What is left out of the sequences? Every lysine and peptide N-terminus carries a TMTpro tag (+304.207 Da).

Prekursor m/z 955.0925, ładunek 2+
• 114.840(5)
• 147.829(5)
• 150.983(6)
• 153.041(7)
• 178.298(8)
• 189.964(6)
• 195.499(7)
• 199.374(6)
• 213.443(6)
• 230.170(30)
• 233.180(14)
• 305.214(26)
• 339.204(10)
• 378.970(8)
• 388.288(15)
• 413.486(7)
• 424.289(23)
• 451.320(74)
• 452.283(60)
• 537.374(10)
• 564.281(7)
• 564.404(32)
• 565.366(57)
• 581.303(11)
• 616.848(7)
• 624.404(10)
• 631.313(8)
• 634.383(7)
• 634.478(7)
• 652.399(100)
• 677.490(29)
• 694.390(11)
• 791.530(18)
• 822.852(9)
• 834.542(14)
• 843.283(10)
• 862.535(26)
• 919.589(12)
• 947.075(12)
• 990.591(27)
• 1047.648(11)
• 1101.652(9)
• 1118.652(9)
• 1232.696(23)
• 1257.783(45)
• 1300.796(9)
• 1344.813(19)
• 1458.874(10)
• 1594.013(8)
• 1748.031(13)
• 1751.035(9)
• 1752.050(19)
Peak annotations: y1 +K at 451.32 | y2 +L at 564.40 | y3 +L at 677.49 | y4 +N at 791.53 | y5 +Q at 919.59 | y6 +Q at 1047.65 | y8 +PL at 1257.78 | y9 +S at 1344.81 | b1 +F at 452.28 | b2 +L at 565.37 | b3 +S at 652.40 | b5 +PL at 862.54 | b6 +Q at 990.59 | b7 +Q at 1118.65 | b8 +N at 1232.70 | b10 +LL at 1458.87 | b3-H2O at 634.38 | a1 at 424.29 | a2 at 537.37 | a3 at 624.40 | a5 at 834.54 | internal PLQ at 339.20 | internal PLQQN at 581.30 | internal PLQQNL at 694.39 | whole tag at 305.21
Candidate peptides: {"FLSPLQQNLLK": "99%"}
Modifications: only the fixed ones | Molecular formula: C77[13C]14H151N17[15N]4O22 | Precursor error: +0.6 ppm | Bonds covered: 9 of 10 | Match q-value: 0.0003 | From protein: UDP-glucose:glycoprotein glucosyltransferase 1 (Uggt1, Q6P5E4) | Residues: 109-119 | Precursor neutral mass: 1908.170 Da

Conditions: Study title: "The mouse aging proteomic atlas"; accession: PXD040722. Species: Mus musculus. Conditions of this sample: strain: C57BL/6J; genotype: wild type; mixed in run: ages 6, 15, 24 and 30 months. Enzyme used for proteolysis: trypsin. Run on Orbitrap Fusion Lumos.